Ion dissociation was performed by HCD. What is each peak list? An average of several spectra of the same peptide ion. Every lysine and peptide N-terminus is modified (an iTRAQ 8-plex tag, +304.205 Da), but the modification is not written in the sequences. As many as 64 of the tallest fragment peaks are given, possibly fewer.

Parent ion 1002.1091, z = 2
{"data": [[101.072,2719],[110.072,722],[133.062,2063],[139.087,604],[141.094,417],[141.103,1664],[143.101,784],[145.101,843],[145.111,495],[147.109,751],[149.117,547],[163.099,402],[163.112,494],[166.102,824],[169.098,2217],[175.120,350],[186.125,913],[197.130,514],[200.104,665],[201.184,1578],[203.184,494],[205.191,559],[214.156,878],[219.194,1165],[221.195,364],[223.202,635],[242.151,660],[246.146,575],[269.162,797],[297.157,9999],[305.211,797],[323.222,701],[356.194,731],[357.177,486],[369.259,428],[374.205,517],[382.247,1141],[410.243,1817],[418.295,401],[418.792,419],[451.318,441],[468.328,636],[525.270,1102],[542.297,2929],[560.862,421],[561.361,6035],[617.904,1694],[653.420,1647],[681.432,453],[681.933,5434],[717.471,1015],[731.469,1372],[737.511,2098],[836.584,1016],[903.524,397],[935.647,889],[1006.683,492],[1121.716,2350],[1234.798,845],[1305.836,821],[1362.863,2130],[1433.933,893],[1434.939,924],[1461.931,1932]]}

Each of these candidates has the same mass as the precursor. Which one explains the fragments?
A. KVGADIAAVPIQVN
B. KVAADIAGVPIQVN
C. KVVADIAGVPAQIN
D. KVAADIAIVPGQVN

Choice C, KVVADIAGVPAQIN. Matched b and y ions per candidate: 5 for A, 5 for B, 16 for C and 3 for D.

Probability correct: 99%
Fragment annotation: 101.072 -> Q immonium | 133.062 -> y1 | 242.151 -> internal-IAG | 246.146 -> y2 | 297.157 -> internal-PAQ | 305.211 -> tag ion | 356.194 -> y3-H2O | 357.177 -> y3-NH3 | 374.205 -> y3 | 410.243 -> internal-PAQI | 525.270 -> y5-NH3 | 542.297 -> y5 | 653.420 -> b7 2+ | 681.933 -> b8 2+ | 731.469 -> b9 2+ | 737.511 -> b1 | 836.584 -> b2 | 935.647 -> b3 | 1006.683 -> b4 | 1121.716 -> b5 | 1234.798 -> b6 | 1305.836 -> b7 | 1362.863 -> b8 | 1433.933 -> a9 | 1434.939 -> a9 iso1 | 1461.931 -> b9